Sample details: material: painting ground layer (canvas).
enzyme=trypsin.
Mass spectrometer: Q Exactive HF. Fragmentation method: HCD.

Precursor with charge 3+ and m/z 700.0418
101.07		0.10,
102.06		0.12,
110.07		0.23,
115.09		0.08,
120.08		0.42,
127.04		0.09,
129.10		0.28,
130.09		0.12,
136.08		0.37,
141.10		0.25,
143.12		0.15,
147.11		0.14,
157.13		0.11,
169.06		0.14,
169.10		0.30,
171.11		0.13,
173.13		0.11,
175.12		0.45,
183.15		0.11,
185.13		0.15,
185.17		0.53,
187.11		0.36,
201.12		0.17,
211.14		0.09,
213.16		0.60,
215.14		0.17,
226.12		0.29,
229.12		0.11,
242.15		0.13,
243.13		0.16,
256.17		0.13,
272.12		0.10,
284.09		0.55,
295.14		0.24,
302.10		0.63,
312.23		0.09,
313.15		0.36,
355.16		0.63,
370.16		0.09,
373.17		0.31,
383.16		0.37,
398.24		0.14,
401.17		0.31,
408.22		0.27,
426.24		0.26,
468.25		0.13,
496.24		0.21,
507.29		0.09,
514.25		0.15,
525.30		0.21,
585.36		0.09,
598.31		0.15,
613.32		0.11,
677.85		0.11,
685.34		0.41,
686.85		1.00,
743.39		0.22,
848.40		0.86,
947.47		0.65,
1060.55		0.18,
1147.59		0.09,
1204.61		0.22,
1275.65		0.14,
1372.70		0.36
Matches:
#1 EGDVIVIPAGSIVYSANTHR (prob. 99%)
Modifications: none
Chemical formula: C92H148N26O30
Calculated monoisotopic mass: 2097.0855 Da
Intensity explained: 72%
Backbone bonds with an ion: 14 of 19
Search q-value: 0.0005
Stretches of unproven order: E1-D3, A16-H19
Assigned peaks:
101.07		0.10 [?],
102.06		0.12 [a1],
110.07		0.23 [Imm-H],
115.09		0.08 [?],
120.08		0.42 [?],
127.04		0.09 [?],
129.10		0.28 [?],
130.09		0.12 [?],
136.08		0.37 [Imm-Y],
141.10		0.25 [internal-PA-CO],
143.12		0.15 [?],
147.11		0.14 [?],
157.13		0.11 [?],
169.06		0.14 [b2-H2O],
169.10		0.30 [internal-PA],
171.11		0.13 [?],
173.13		0.11 [internal-SI-CO],
175.12		0.45 [y1],
183.15		0.11 [internal-IP-CO],
185.13		0.15 [?],
185.17		0.53 [internal-VI-CO],
187.11		0.36 [?],
201.12		0.17 [internal-SI],
211.14		0.09 [internal-IP],
213.16		0.60 [internal-VI],
215.14		0.17 [?],
226.12		0.29 [internal-PAG],
229.12		0.11 [?],
242.15		0.13 [?],
243.13		0.16 [?],
256.17		0.13 [?],
272.12		0.10 [internal-GDV],
284.09		0.55 [b3-H2O],
295.14		0.24 [?],
302.10		0.63 [b3],
312.23		0.09 [internal-VIV],
313.15		0.36 [internal-PAGS],
355.16		0.63 [?],
370.16		0.09 [?],
373.17		0.31 [a4],
383.16		0.37 [b4-H2O],
398.24		0.14 [?],
401.17		0.31 [b4],
408.22		0.27 [?],
426.24		0.26 [internal-PAGSI],
468.25		0.13 [?],
496.24		0.21 [b5-H2O],
507.29		0.09 [?],
514.25		0.15 [b5],
525.30		0.21 [internal-PAGSIV],
585.36		0.09 [?],
598.31		0.15 [y5],
613.32		0.11 [b6],
677.85		0.11 [y13-H2O(2+)],
685.34		0.41 [y6],
686.85		1.00 [y13(2+)],
743.39		0.22 [y14(2+)],
848.40		0.86 [y7],
947.47		0.65 [y8],
1060.55		0.18 [y9],
1147.59		0.09 [y10],
1204.61		0.22 [y11],
1275.65		0.14 [y12],
1372.70		0.36 [y13]